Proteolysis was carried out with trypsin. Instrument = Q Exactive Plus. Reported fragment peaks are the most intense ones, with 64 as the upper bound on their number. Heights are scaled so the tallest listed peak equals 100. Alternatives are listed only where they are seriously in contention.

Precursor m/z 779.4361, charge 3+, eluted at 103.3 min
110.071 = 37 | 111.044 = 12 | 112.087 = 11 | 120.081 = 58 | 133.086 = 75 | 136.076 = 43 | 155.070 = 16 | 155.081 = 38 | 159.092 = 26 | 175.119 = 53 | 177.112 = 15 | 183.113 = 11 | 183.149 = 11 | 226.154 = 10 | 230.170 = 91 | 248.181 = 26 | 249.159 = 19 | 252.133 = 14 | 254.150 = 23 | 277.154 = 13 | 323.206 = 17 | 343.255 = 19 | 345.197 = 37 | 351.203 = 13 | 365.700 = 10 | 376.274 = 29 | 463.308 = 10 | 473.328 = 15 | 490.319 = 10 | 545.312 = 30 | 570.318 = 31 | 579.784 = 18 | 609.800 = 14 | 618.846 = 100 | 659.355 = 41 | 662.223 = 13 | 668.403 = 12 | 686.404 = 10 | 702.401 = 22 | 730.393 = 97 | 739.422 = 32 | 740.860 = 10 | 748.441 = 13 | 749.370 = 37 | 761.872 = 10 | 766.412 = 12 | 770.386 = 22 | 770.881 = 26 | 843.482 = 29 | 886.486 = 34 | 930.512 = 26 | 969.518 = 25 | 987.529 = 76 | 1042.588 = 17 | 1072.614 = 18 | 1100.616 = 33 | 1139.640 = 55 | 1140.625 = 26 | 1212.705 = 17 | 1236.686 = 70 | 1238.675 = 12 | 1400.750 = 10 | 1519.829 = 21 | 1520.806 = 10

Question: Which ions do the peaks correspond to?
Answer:
imm(H)	110.071
imm(R-NH3)	112.087
imm(F)	120.081
internal PG	155.081
y1	175.119
tag ion	230.170
internal PPG	252.133
internal PGV	254.150
b1	343.255
internal PPGV	351.203
b3	545.312
y11++	570.318
y12++	618.846
b4	659.355
a5	702.401
b5	730.393
y7	739.422
b6	843.482
y8	886.486
b7	930.512
b8-H2O	969.518
b8	987.529
y10	1042.588
a9	1072.614
b9	1100.616
y11	1139.640
y12	1236.686

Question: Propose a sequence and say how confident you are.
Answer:
  (+229.16)-LSDNALSGLPPGVFGGLHSLR: firm, 99%

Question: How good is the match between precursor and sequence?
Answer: Against the calculated m/z of 779.4356, the error is +0.6 ppm.